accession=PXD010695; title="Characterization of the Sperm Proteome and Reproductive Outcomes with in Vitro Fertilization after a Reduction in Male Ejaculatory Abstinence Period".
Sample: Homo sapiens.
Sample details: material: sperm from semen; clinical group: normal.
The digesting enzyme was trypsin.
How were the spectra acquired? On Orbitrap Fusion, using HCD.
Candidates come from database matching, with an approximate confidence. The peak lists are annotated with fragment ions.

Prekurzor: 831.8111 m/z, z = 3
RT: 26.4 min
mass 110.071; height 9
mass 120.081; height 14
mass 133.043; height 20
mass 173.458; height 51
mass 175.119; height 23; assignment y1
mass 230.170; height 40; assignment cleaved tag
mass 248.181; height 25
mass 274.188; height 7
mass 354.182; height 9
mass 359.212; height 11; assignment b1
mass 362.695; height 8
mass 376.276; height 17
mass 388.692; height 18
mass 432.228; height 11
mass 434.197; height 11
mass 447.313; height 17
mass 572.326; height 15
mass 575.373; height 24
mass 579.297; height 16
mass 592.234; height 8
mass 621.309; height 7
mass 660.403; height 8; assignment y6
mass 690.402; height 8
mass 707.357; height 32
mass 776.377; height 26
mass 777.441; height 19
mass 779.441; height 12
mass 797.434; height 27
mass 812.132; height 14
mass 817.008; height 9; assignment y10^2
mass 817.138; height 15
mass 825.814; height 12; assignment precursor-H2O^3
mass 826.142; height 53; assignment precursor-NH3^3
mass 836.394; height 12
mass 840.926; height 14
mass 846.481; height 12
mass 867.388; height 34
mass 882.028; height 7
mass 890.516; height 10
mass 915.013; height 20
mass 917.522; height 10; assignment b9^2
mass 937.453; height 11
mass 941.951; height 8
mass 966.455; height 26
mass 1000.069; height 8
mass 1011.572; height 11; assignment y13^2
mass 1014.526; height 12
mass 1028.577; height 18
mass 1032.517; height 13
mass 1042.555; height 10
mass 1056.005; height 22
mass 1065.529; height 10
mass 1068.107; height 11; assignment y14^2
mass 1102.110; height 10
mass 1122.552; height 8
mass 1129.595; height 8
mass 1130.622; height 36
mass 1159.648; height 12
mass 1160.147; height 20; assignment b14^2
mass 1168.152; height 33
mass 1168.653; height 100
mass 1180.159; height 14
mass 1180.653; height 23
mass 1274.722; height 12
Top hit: (tmt)-ELMEEK(tmt)K(tmt)EEITGTLR
Probability correct: 0.90
PTMs: a TMT 6/10/11-plex tag on the N-terminus, a TMT 6/10/11-plex tag on K6 and a TMT 6/10/11-plex tag on K7
Molecular formula: C100[13C]12H192N23[15N]3O34S
Calculated mass: 2492.4129 Da
Intensity explained: 18%
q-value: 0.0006
Order not shown by the fragments: M3-E5, K6-E9, I10-L14